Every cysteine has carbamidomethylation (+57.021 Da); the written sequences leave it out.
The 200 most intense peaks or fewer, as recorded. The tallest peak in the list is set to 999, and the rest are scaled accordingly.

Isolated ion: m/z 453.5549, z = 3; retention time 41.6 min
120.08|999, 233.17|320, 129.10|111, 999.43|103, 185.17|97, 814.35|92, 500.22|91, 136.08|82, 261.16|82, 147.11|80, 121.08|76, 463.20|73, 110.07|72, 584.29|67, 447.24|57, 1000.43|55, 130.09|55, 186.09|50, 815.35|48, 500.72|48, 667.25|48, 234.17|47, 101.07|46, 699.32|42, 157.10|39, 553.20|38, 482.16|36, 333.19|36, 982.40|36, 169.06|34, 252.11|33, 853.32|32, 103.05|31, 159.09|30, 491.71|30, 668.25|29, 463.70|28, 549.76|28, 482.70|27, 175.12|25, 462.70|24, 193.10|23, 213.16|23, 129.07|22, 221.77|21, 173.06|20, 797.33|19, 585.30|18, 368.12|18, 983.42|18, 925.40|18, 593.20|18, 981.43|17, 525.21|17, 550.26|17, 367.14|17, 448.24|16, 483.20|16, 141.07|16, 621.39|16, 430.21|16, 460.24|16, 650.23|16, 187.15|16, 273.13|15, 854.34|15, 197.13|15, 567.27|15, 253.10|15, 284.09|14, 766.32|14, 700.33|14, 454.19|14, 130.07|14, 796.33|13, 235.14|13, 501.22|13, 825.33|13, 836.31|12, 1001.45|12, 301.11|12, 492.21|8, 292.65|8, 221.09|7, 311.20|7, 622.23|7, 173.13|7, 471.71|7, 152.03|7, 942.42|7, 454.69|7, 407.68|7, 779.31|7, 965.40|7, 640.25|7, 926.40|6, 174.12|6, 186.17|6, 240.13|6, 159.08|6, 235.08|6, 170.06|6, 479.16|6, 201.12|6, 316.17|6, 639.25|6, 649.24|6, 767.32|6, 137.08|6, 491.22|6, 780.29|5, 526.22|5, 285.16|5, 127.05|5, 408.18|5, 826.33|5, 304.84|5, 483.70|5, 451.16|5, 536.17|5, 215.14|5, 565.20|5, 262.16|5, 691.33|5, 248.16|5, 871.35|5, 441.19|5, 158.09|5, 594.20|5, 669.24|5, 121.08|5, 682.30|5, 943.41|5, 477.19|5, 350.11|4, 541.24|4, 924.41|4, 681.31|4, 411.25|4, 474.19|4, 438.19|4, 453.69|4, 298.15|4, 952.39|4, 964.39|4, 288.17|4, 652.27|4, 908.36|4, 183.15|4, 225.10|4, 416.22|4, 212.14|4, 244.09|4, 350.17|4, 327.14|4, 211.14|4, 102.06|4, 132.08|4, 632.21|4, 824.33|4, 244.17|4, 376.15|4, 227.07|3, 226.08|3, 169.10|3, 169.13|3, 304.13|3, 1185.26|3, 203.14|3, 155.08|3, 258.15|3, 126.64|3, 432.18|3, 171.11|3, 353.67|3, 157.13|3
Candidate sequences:
- FLVGQDDHNWK, probability 0.99
Formula: C62H87N17O18 | Calculated mass: 1357.6415 Da | Precursor mass error: +1.0 ppm | Bonds covered: 9 of 10 | Neutral mass: 1357.643 Da
Ions assigned: 147.11 (y1), 333.19 (y2), 447.24 (y3), 584.29 (y4), 292.65 (y4++), 699.32 (y5), 350.17 (y5++), 814.35 (y6), 407.68 (y6++), 942.42 (y7), 471.71 (y7++), 999.43 (y8), 500.22 (y8++), 549.76 (y9++), 261.16 (b2), 129.10 (y1-H2O), 130.09 (y1-NH3), 316.17 (y2-NH3), 430.21 (y3-NH3), 567.27 (y4-NH3), 681.31 (y5-H2O), 682.30 (y5-NH3), 797.33 (y6-NH3), 924.41 (y7-H2O), 462.70 (y7-H2O++), 463.20 (y7-NH3++), 982.40 (y8-NH3), 491.22 (y8-H2O++), 491.71 (y8-NH3++), 541.24 (y9-NH3++), 233.17 (a2), 157.10 (internal VG), 158.09 (internal GQ-CO), 185.17 (internal LV-CO), 186.09 (internal GQ), 213.16 (internal LV), 225.10 (internal DH-CO), 244.09 (internal QD), 252.11 (internal HN), 253.10 (internal DH), 301.11 (internal GQD), 367.14 (internal DHN), 368.12 (internal DDH), 438.19 (internal HNW), 482.16 (internal DDHN), 101.07 (Q immonium), 110.07 (H immonium), 120.08 (F immonium), 159.09 (W immonium), 121.08 (F immonium iso1), 186.17 (internal LV-CO iso1), 234.17 (a2 iso1), 262.16 (b2 iso1), 408.18 (y6++ iso1), 448.24 (y3 iso1), 463.70 (y7-NH3++ iso1), 492.21 (y8-NH3++ iso1), 500.72 (y8++ iso1), 501.22 (y8++ iso2), 550.26 (y9++ iso1), 585.30 (y4 iso1), 700.33 (y5 iso1), 815.35 (y6 iso1), 1000.43 (y8 iso1)

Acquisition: Sample species: Homo sapiens. Fragmented using HCD.